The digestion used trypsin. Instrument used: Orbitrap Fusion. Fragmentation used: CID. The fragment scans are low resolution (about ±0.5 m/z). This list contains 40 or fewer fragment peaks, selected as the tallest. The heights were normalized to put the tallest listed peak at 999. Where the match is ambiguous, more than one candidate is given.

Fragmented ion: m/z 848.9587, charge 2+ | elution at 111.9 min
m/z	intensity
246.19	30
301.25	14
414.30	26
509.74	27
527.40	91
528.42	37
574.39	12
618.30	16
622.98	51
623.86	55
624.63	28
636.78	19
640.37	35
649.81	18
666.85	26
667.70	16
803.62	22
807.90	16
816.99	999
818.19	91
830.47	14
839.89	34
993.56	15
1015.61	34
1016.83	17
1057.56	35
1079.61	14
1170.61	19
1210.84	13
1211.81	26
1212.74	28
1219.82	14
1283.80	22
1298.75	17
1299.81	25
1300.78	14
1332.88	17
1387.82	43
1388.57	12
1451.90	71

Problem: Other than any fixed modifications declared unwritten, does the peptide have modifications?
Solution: Modified: yes (a TMT 6/10/11-plex tag on the N-terminus and oxidation on M6).

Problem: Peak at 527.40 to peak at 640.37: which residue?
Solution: The gap comes to 112.97. The residue that fits is leucine or isoleucine (L/I), residue mass 113.08.

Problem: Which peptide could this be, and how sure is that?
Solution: (tmt)-AILIYM(ox)ETVGDAR (99%)

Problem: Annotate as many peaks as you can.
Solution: y(2) 246.19, y(9) 1057.56, y(11) 1283.80, b(1) 301.25, b(2) 414.30, b(3) 527.40, b(4) 640.37, b(5) 803.62, b(11) 1451.90, parent-H2O^2+ 839.89, b(3) iso1 528.42

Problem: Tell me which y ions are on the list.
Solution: y2, y9 and y11.

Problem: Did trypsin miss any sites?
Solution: Count: 0.

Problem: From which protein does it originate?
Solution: Acetyl-CoA synthetase (PAPYR_6378, A0ABQ8UIG0), residues 212 to 224.